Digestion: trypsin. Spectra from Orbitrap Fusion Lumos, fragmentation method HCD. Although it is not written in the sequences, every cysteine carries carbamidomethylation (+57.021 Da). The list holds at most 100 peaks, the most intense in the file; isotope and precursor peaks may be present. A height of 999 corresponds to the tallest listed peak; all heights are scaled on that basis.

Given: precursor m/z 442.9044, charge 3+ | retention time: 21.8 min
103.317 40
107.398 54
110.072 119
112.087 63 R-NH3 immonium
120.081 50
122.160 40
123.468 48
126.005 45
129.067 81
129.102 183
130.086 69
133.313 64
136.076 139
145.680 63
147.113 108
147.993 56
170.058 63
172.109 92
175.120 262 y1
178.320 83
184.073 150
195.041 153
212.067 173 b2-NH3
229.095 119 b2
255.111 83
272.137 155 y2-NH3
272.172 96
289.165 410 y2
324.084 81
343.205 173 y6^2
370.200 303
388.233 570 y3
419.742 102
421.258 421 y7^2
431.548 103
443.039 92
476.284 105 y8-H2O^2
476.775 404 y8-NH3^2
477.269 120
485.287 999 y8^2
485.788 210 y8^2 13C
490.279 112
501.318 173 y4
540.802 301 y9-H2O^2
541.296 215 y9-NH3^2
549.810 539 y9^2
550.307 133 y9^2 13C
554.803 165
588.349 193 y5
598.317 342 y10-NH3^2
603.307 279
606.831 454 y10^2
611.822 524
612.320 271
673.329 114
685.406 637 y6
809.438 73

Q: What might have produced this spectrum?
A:
- NNEQRPSLVNR | 0.99

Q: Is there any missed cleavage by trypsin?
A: No missed sites.